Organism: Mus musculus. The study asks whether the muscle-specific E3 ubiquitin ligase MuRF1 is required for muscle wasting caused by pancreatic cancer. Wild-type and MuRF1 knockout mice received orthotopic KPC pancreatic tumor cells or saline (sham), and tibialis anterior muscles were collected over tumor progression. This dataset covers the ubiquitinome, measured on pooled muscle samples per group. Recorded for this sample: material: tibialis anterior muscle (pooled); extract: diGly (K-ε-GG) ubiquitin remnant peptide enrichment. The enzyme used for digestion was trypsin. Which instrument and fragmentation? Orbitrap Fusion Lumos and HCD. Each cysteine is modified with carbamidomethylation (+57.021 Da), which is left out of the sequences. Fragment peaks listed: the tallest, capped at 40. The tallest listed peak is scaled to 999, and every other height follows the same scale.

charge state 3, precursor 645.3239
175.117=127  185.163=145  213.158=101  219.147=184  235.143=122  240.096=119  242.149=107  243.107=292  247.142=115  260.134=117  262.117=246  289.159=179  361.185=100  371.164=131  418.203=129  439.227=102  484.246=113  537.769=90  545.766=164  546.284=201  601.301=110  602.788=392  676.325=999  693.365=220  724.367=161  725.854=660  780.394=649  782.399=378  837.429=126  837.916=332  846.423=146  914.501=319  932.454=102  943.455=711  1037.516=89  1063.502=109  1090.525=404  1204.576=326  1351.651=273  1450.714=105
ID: GGQQLVFNFYSFKENR (prob. 99%)
Calculated monoisotopic mass: 1932.9482 Da; Error: +0.8 ppm; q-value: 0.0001; Neutral mass: 1932.950 Da
What each peak is: y10 2+ 676.325, y7 943.455, y11 2+ 725.854, y6 780.394, y8 1090.525, y9 2+ 602.788, y12 2+ 782.399, y13-NH3 2+ 837.916, y9 1204.576, b3 243.107, y10 1351.651, internal-FN 262.117, y5 693.365, internal-VF-CO 219.147, y2 289.159, y8 2+ 545.766, y13 2+ 846.423, internal-LV-CO 185.163, b4 371.164, y3 418.203, y1 175.117, y13-H2O 2+ 837.429, internal-VF 247.142, b5 484.246, internal-QL 242.149, y11 1450.714, internal-LV 213.158, internal-VFN 361.185